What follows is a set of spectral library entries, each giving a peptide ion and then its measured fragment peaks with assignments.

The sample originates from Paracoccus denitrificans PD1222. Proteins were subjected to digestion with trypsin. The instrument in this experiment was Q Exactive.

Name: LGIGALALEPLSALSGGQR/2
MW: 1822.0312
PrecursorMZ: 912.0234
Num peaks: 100
171.113 2 b2
175.119 4 y1
185.129 3
185.165 6
197.129 3
213.160 8
219.113 2
228.134 2 GIG internal
239.175 2
242.150 5 IGA internal
243.134 5
259.092 4
271.177 3
284.197 3 b3
299.172 11 GIGA internal
310.212 3
313.187 5 GALA internal
318.181 1
327.239 2
332.195 2
342.202 5
348.155 4
355.235 3 IGAL internal
367.235 5
370.209 3
372.177 5
381.250 3
384.261 10 a5
388.151 3
398.279 1
406.161 4
409.281 1
412.256 11 b5
413.249 2
417.220 2 y4
423.298 2
426.272 3
429.213 2
431.266 2
438.272 3
443.227 2
447.224 2
455.299 4
459.185 3
461.239 2
471.248 4
477.197 4
480.319 5
483.293 11
494.333 2
497.343 6 a6
504.253 3 y5
507.327 2 b6-H2O
519.246 2
525.340 3 b6
542.290 4
551.360 2
555.311 2
560.308 3
562.290 2
568.384 5 a7
572.270 2
573.289 2
576.267 4
578.367 5 b7-H2O
590.281 7
596.378 8 b7
612.338 2
617.336 2 y6
618.318 2
644.331 3
661.357 3
671.340 2
681.472 1
688.374 2 y7
689.351 10
691.450 2 b8-H2O
703.366 2
707.407 2
709.460 2 b8
725.420 4
775.408 3 y8
795.415 13
838.502 3 b9
968.524 2 y10-NH3
985.543 57 y10
1004.485 2
1021.511 100
1096.577 2 y11-H2O
1114.586 27 y11
1134.596 13
1205.632 12
1227.671 25 y12
1298.708 25 y13
1352.705 5
1411.790 11 y14
1481.748 2
1482.805 3
1539.848 2 y16
1540.871 2
Chance of being right: 0.99

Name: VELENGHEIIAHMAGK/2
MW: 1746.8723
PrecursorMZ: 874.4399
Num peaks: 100
129.103 72 y1-H2O
136.076 17
147.113 15 y1
157.097 4
171.113 20
175.119 5
186.124 11 y2-H2O
201.124 33 a2
204.134 40 y2
229.096 5
229.118 100 b2
233.129 4
243.133 12 EL internal
247.145 7
261.123 4
269.106 6 HM internal
274.155 4
275.142 4
275.172 89 y3
292.165 18
331.175 5
340.143 13 AHM internal
342.202 24 b3
343.172 6
348.155 5
357.176 7 LEN internal
379.198 22
406.212 76 y4
411.178 4 AHMA internal
438.174 5 ENGH internal
471.244 4 b4
523.262 5
543.271 43 y5
551.253 4
553.796 7 y10 2+
557.786 12
580.283 24
614.309 60 y6
639.322 23 y12 2+
642.303 5 b6
657.845 15
663.324 6 b12-NH3 2+
671.842 37 b12 2+
680.300 6
685.344 6
693.369 46
694.834 6 y13-H2O 2+
695.344 13
703.846 12 y13 2+
723.357 7
727.392 30 y7
728.382 15
728.853 5 b13-NH3 2+
737.362 18 b13 2+
740.361 5
751.381 23 y14-H2O 2+
751.874 6 y14-NH3 2+
760.386 60 y14 2+
764.370 5 b14-NH3 2+
772.880 18 b14 2+
773.386 19 b14 2+ M+1
779.359 12
801.391 5 b15 2+
801.889 6 b15 2+ M+1
808.396 23
810.395 11
815.903 5 y15-H2O 2+
824.907 17 y15 2+
840.475 28 y8
856.924 5
865.440 33 precursor-H2O 2+
865.931 44 precursor-NH3 2+
866.920 11
891.388 5 b8-NH3
907.461 18
908.411 39 b8
969.519 34 y9
993.496 4 a9
1004.475 6 b9-NH3
1008.508 28
1021.494 42 b9
1055.496 10
1106.577 29 y10
1107.557 5
1109.563 26
1134.575 32 b10
1163.604 28 y11
1188.603 6
1205.617 54 b11
1272.609 17
1277.643 24 y12
1342.661 16
1343.682 13
1369.675 72
1406.684 13 y13
1456.700 35 b13-NH3
1473.712 13 b13
1519.761 6 y14
1619.796 24
1620.764 15
Chance of being right: 0.99

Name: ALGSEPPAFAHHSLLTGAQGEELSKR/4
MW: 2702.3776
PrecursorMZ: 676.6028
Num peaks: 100
186.132 5
199.072 9 SE-H2O internal
199.108 5 EP-CO internal
215.139 5 LT internal
217.082 5 SE internal
227.103 10 EP internal
228.099 5
242.150 21 b3
256.093 25 GSE-H2O internal
266.150 5 PPA internal
270.109 4
274.103 9 GSE internal
294.182 4
311.170 8 b4-H2O
320.124 6
327.131 5
329.182 4 b4
345.141 7
353.146 4
369.177 6
379.691 7
390.247 9 y3
409.721 4 y7 2+
412.219 5
413.217 5 PPAF internal
414.203 6
422.211 4
423.208 16
430.230 5 y12 3+
431.228 4
440.214 12 b5-H2O
458.226 7 b5
464.745 4 y8-H2O 2+
470.745 12
473.754 5 y8 2+
479.750 18
503.329 10 y4
509.270 6 y9 2+
522.294 5
524.261 5 PAFAH internal
536.289 15
537.783 7 y10 2+
549.764 5
556.802 5
562.297 6
562.550 15
577.810 9
586.819 6
588.305 13 y11 2+
589.296 6
606.322 5
615.331 10
615.821 4
621.316 10 PPAFAH internal
632.376 13 y5
644.847 4 y12 2+
650.843 12
659.357 4
692.371 4
714.869 9
715.376 9
717.042 16 y20 3+
743.392 13
743.726 23
744.905 4 y14 2+
749.395 100 y21 3+
758.381 6
761.416 9 y6
775.391 10
786.406 10
801.449 6
808.404 4
813.433 6 y15 2+
818.436 46 y7
840.426 8 y24 3+
876.460 5
881.966 6 y16 2+
903.452 14
904.466 5
905.532 4
914.543 5
917.479 6 y17 2+
929.473 8 y8-NH3
946.495 21 y8
975.538 4
986.466 4
991.023 5 y18 2+
1017.533 10 y9
1018.548 5
1026.533 5 y19 2+
1027.042 8 y19 2+ M+1
1032.497 6
1067.058 4
1071.569 5
1074.556 32 y10
1123.591 26 y21 2+
1175.604 27 y11
1288.694 9 y12
1488.800 5 y14
1489.807 6 y14 M+1
Chance of being right: 0.99

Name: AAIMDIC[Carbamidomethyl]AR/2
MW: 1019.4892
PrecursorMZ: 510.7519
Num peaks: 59
72.082 6
74.061 1
84.045 1
84.082 3
86.097 100 imm. L/I
101.072 2
102.055 2
104.053 4 imm. M
110.072 2
115.087 10 a2
120.081 5
127.087 1
129.103 2
130.087 1
136.076 4
143.082 10 b2
143.118 1
144.066 1
147.113 1
155.082 2
157.133 6 AI-CO internal
158.093 2 y1-NH3
159.092 2
159.113 1
169.098 1
169.134 6
175.119 7 y1
185.129 3 AI internal
187.108 6
187.144 12
189.087 2
201.124 2
211.144 4
215.139 3
217.137 10 IM-CO internal
231.114 3
245.131 2 IM internal
246.156 1 y2
247.075 1 MD internal
249.124 5
256.166 10 b3
259.107 1
272.162 2
277.119 2
288.204 2
360.158 2 IMD internal
377.193 3
389.159 3 y3-NH3
406.186 5 y3
417.248 2
519.272 17 y4
545.305 2
632.337 11
634.298 27 y5
636.279 1
745.424 5
765.339 34 y6
806.381 6
878.421 7 y7
Chance of being right: 0.99